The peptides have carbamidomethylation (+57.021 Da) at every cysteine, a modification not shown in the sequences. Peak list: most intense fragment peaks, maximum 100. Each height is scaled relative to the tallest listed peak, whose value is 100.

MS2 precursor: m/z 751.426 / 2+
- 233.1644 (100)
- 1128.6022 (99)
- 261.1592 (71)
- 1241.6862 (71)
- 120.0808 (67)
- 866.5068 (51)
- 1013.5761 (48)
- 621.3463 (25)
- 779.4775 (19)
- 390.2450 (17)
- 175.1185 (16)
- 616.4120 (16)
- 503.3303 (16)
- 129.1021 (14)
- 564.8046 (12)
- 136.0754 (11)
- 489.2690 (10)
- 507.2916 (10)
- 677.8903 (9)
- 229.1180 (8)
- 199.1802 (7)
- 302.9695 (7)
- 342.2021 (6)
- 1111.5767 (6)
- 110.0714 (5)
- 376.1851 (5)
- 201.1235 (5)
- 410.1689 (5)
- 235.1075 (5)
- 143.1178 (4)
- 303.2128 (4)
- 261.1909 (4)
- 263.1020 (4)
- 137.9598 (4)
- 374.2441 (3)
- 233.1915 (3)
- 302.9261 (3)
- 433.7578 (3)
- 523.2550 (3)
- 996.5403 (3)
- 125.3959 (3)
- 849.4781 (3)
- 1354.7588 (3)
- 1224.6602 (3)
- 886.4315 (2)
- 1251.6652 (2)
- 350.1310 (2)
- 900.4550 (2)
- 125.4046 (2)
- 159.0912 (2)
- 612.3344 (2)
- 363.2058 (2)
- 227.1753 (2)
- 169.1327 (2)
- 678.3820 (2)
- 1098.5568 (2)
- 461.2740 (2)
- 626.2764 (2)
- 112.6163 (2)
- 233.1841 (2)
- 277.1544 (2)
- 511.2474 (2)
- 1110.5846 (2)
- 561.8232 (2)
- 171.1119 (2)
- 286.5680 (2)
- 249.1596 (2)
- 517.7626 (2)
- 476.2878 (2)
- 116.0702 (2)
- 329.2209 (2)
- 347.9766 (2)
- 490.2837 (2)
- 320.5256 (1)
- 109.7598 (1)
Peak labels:
175.1185,y1+ +R
303.2128,y2+ +K
390.2450,y3+ +S
503.3303,y4+ +L
616.4120,y5+ +L
779.4775,y6+ +Y
866.5068,y7+ +S
433.7578,y7++
1013.5761,y8+ +F
507.2916,y8++
1128.6022,y9+ +D
564.8046,y9++
1241.6862,y10+ +I
621.3463,y10++
1354.7588,y11+ +L
677.8903,y11++
261.1592,b2+ +FL
374.2441,b3+ +I
489.2690,b4+ +D
886.4315,b7+ +FSY
849.4781,y7-NH3+
996.5403,y8-NH3+
1110.5846,y9-H2O+
1111.5767,y9-NH3+
1224.6602,y10-NH3+
233.1644,a2+
461.2740,a4+
199.1802,internal LI-CO
201.1235,internal LS
227.1753,internal LI
229.1180,internal ID
235.1075,internal FS
249.1596,internal YL-CO
263.1020,internal DF
277.1544,internal YL
342.2021,internal LID
350.1310,internal DFS
376.1851,internal IDF
120.0808,imm. F
136.0754,imm. Y
Peptide call: FLIDFSYLLSKR
Estimated confidence: confident
Elemental formula: C73H112N16O18 | Bond coverage: 11 of 11 | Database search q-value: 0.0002 | Source protein: Histone acetyltransferase KAT6A (KAT6A, Q92794) | Location: 661-672 | Organism: Homo sapiens | Precursor neutral mass: 1500.837 Da | Residues the ladder does not order: none

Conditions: Biological source: Homo sapiens. Digest: trypsin. Instrument: Q Exactive HF (fragmentation by HCD).